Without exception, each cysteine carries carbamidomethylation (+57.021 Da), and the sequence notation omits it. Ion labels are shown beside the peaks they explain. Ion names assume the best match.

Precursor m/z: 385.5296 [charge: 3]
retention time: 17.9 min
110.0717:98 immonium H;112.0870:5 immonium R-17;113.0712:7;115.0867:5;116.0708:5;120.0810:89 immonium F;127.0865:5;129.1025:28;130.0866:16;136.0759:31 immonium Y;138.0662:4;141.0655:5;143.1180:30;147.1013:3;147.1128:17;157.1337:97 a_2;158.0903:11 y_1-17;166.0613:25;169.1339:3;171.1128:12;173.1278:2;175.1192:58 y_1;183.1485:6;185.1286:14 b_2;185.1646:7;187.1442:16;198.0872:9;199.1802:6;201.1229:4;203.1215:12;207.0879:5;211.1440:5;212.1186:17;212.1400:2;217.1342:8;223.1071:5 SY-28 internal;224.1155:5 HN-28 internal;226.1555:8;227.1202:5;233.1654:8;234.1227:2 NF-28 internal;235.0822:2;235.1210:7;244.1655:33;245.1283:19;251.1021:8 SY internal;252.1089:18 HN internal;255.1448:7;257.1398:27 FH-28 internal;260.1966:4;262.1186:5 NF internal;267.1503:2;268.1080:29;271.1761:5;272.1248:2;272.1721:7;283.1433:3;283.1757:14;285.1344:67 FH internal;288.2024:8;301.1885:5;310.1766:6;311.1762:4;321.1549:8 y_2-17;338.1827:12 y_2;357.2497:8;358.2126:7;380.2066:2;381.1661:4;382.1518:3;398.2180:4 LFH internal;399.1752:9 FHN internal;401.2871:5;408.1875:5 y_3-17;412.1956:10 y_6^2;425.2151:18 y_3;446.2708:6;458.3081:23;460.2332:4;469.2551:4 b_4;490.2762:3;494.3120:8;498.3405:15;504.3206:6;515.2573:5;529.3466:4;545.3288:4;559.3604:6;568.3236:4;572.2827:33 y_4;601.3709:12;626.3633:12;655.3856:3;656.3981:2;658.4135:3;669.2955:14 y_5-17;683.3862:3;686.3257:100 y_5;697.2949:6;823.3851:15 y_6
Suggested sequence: ALFHNFSYR
How sure: almost certain
Mods: none
Calculated monoisotopic mass: 1153.5669 Da
Explained intensity: 56%
Bond coverage: 7 of 8
Measured neutral mass: 1153.567 Da
Order not shown by the fragments: A1-L2

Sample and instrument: Peptides were generated by digestion with trypsin. Spectra from Q Exactive.